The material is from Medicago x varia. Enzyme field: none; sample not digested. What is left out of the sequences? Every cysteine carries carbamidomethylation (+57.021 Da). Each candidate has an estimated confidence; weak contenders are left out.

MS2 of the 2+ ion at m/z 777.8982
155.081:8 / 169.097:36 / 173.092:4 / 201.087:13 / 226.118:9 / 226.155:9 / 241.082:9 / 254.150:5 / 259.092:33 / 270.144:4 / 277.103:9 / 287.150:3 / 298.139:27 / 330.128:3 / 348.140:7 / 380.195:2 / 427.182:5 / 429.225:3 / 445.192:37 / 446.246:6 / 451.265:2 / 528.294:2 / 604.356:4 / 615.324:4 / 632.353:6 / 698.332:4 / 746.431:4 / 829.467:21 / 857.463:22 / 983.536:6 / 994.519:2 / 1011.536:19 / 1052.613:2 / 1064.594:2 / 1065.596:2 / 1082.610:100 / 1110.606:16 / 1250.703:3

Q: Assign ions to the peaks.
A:
277.103: y2 +EE
348.140: y3 +A
445.192: y4 +P
698.332: y7 +PGV
446.246: b4
632.353: b6 +VS
857.463: b8 +PQ
1011.536: b10 +PG
1110.606: b11 +V
259.092: y2-18
330.128: y3-18
427.182: y4-18
429.225: b4-17
528.294: b5-17
615.324: b6-17
994.519: b10-17
604.356: a6
829.467: a8
983.536: a10
1082.610: a11
254.150: int. PGV
298.139: int. PAE
380.195: int. PQPG

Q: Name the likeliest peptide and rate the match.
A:
- AAFRVSPQPGVPAEE: confident, 99%

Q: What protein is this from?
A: Ribulose bisphosphate carboxylase large chain (rbcL, P04991, Medicago sativa), residues 38 to 52; it is shared, with other genes numbering 8.

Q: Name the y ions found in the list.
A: y2, y3, y4 and y7.